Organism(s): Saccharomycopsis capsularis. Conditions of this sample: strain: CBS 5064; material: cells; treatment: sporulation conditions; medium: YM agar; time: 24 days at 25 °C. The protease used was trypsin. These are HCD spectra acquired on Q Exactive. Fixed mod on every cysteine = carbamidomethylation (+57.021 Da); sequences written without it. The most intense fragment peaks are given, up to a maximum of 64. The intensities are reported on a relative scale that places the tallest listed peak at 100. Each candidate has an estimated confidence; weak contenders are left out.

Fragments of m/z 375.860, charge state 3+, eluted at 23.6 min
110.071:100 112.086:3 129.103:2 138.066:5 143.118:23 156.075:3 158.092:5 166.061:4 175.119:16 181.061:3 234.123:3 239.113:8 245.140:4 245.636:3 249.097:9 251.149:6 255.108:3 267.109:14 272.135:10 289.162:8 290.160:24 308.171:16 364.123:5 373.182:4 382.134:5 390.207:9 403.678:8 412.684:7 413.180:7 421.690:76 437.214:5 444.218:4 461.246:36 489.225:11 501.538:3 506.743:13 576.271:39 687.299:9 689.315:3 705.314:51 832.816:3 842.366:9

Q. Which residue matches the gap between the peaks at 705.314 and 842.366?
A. The gap equals 137.052 and corresponds to histidine (H), which has a residue mass of 137.059.

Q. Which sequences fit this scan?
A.
1. LGIHEDATNR | 99%

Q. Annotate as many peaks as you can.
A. imm(H) = 110.07; y7++ = 421.69; y6 = 705.31; y5 = 576.27; y4 = 461.25; a2 = 143.12; int(GIH) = 308.17; y1 = 175.12; int(HE) = 267.11; y9++ = 506.74; y2-NH3 = 272.14; y6-H2O = 687.30; y3 = 390.21; int(HE-H2O) = 249.10; y7 = 842.37; int(HE-CO) = 239.11; y2 = 289.16; y7-NH3++ = 413.18; y7-H2O++ = 412.68; int(IH) = 251.15; int(GIHE) = 437.21; y1-NH3 = 158.09; int(HED-H2O) = 364.12; int(HED) = 382.13; y4-NH3 = 444.22; y3-NH3 = 373.18; imm(R-NH3) = 112.09

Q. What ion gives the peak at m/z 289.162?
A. You are looking at y2 at m/z 289.162, which corresponds to the last 2 residues (NR), charge 1+.

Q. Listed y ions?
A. y1, y2, y3, y4, y5, y6, y7 and y9.

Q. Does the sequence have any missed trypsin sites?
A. No missed cleavages.